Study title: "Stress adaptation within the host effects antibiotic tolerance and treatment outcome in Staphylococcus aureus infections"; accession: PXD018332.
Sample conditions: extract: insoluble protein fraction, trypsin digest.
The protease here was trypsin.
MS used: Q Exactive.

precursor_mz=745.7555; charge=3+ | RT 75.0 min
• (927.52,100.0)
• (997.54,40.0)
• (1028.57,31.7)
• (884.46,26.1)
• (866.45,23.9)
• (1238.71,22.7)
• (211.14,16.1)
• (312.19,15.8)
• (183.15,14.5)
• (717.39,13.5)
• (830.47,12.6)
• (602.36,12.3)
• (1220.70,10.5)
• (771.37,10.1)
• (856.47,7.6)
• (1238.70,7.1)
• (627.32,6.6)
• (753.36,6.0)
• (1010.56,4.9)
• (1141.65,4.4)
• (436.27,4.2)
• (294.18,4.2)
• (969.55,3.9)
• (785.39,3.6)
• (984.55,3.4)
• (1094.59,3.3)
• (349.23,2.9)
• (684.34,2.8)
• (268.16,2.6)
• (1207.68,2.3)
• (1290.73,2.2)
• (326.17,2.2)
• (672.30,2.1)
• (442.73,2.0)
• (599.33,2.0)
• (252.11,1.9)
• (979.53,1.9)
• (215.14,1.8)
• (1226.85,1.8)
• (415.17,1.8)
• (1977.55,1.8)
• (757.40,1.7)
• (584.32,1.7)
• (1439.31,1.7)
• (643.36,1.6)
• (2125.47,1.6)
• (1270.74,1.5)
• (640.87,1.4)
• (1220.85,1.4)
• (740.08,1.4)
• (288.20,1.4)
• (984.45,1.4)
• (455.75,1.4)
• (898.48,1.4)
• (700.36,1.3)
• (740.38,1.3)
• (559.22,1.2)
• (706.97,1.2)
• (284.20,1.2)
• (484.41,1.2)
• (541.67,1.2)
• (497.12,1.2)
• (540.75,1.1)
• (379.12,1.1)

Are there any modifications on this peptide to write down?
Nope.

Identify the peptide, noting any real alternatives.
VINHYGSLIPLTPLDNSLLR
Probability: 99%

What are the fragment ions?
927.52 → y8
997.54 → b9
1028.57 → y9
884.46 → b8
866.45 → b8-H2O
1238.71 → y11
211.14 → int(IP)
312.19 → int(PLT)
183.15 → int(IP-CO)
717.39 → y6
830.47 → y7
602.36 → y5
1220.70 → y11-H2O
771.37 → b7
856.47 → a8
627.32 → b5
753.36 → b7-H2O
1010.56 → y9-H2O
1141.65 → y10
294.18 → int(PLT-H2O)
969.55 → a9
1094.59 → b10
684.34 → b6
1207.68 → b11
1290.73 → b12-H2O
326.17 → int(PLD)
442.73 → b8++
599.33 → a5
252.11 → int(NH)
979.53 → b9-H2O
215.14 → int(LT)
415.17 → int(NHY)
740.08 → parent-NH3+++
288.20 → y2
455.75 → y8-NH3++
700.36 → y6-NH3

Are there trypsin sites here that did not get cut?
There are none.